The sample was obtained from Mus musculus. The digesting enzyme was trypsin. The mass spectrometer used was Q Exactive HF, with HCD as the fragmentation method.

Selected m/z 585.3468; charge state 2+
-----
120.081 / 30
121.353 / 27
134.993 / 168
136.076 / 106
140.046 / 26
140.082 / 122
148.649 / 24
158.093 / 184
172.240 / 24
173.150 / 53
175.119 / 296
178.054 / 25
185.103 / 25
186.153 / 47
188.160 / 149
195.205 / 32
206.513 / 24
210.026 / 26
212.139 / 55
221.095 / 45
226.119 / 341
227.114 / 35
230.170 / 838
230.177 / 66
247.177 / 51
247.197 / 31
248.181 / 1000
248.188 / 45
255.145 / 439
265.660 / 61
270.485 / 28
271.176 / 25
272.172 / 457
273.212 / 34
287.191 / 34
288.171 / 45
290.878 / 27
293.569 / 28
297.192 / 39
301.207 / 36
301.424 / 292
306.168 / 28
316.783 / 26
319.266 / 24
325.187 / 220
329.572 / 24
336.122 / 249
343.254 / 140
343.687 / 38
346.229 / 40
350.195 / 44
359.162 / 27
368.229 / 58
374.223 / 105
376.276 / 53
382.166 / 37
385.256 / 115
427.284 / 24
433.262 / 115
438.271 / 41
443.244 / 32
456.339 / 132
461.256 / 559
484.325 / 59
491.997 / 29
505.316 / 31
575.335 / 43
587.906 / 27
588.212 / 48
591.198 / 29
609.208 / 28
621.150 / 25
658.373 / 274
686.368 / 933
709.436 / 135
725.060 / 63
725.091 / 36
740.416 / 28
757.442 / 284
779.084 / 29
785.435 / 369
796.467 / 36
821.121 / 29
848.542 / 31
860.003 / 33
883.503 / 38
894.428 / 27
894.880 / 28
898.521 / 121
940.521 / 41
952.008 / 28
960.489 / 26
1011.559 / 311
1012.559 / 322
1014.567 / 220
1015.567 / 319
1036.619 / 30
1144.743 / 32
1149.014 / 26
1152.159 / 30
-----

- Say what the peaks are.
  y1 +R (175.119), y2 +P (272.172), y3 +L (385.256), y4 +V (484.325), y6 +PQ (709.436), y7 +S (796.467), y8 +S (883.503), b1 +(+229.16)-G (287.191), b2 +S (374.223), b3 +S (461.256), b5 +PQ (686.368), b6 +V (785.435), b7 +L (898.521), y1-NH3 (158.093), y2-NH3 (255.145), y3-NH3 (368.229), b3-H2O (443.244), a2 (346.229), a3 (433.262), a5 (658.373), a6 (757.442), internal PQV (325.187), internal PQVL (438.271), whole tag (230.170)

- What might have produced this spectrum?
  (+229.16)-GSSPQVLPR
Confidence: very high, 99%

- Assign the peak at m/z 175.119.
  What appears at m/z 175.119 is y1, namely the last residue (R), charge 1+.

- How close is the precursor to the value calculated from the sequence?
  Using the theoretical m/z of 585.3456, one obtains an error of +2.0 ppm.